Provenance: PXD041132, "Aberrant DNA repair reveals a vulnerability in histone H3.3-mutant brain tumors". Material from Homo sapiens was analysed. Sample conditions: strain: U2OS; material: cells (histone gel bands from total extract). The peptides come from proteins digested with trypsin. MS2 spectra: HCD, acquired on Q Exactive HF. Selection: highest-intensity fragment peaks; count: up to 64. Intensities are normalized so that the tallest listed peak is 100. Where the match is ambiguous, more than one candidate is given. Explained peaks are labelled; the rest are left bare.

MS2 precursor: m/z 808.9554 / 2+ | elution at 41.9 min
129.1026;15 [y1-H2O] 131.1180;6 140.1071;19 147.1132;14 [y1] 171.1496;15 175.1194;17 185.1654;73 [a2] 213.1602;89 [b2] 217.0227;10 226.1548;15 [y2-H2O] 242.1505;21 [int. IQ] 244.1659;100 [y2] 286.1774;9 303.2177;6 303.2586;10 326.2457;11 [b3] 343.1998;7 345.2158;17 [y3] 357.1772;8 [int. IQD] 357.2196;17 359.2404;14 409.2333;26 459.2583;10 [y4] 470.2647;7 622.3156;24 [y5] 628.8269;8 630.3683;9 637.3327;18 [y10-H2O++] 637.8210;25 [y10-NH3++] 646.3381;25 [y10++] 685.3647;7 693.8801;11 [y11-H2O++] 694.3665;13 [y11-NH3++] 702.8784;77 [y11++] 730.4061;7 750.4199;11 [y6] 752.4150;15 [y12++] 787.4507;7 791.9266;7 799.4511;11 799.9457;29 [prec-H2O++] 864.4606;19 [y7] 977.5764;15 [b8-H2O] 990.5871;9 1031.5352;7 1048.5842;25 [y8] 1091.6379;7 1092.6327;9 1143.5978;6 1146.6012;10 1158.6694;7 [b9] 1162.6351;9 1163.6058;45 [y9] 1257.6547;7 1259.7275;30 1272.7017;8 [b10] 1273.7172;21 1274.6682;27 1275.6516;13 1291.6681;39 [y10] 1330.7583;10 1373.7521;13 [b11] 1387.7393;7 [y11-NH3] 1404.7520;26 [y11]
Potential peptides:
1. LVIQDK[Propionyl]NKYNTPK - 0.90
Elemental formula: C73H121N19O22; Precursor error: +1.8 ppm; Backbone bonds with an ion: 12 of 12; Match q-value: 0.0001; From protein: Large ribosomal subunit protein uL18 (RPL5, P46777); Species: Homo sapiens; Observed mass: 1615.896 Da; Order taken from the database: none